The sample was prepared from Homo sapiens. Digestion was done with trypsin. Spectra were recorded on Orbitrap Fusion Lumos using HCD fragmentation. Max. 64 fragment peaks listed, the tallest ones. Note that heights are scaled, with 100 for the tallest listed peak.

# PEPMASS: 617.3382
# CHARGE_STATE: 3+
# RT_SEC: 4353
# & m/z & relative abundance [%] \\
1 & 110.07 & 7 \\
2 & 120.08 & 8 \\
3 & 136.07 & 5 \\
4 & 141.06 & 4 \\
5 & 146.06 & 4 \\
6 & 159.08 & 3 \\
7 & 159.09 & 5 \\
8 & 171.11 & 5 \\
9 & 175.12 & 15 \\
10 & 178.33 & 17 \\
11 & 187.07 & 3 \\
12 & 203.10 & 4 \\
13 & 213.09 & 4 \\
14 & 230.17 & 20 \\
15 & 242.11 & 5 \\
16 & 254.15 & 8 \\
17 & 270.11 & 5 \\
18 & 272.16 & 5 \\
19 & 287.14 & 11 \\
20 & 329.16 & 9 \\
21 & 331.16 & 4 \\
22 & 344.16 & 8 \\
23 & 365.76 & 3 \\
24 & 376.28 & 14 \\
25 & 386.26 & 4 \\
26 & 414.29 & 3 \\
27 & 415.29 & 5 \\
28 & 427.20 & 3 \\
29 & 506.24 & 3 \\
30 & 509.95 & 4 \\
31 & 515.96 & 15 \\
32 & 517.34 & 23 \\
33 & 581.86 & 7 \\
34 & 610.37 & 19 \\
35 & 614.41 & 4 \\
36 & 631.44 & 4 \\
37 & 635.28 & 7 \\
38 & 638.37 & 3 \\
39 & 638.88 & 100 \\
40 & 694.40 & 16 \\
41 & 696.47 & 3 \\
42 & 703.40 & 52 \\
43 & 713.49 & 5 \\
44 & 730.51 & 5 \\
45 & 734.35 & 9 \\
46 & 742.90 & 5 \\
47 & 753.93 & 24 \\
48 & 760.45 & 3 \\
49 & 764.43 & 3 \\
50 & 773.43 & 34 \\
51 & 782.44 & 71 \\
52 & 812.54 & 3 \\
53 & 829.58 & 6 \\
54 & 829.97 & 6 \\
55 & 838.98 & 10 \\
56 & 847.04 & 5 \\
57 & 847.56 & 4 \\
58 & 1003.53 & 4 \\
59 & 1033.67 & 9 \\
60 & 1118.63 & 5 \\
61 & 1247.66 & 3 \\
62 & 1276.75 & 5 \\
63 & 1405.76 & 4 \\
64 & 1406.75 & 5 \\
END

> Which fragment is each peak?
  175.12 y1 +R
  631.44 y3 +K[TMT6plex]V
  730.51 y4 +V
  365.76 y4^2+
  829.58 y5 +V
  415.29 y5^2+
  1033.67 y7 +GF
  517.34 y7^2+
  581.86 y8^2+ +E
  610.37 y9^2+ +G
  1276.75 y10 +G
  638.88 y10^2+
  703.40 y11^2+ +E
  753.93 y12^2+ +T
  782.44 y13^2+ +G
  838.98 y14^2+ +L
  287.14 b2 +[Acetyl]-ML
  344.16 b3 +G
  614.41 y3-NH3
  713.49 y4-NH3
  694.40 y11-H2O^2+
  773.43 y13-H2O^2+
  829.97 y14-H2O^2+
  427.20 b4-H2O
  146.06 a1
  141.06 internal-GT-H2O
  159.08 internal-GT
  171.11 internal-LG
  187.07 internal-EG
  254.15 internal-LGT-H2O
  272.16 internal-LGT
  120.08 Imm-F
  230.17 intact tag

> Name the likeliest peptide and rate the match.
[Acetyl]-MLGTEGGEGFVVK[TMT6plex]VR - 99%

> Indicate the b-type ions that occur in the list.
b2 and b3.

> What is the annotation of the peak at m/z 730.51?
The peak at m/z 730.51 belongs to y4, i.e. the last 4 residues (VKVR), charge 1+.

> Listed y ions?
y1, y3, y4, y5, y7, y8, y9, y10, y11, y12, y13 and y14.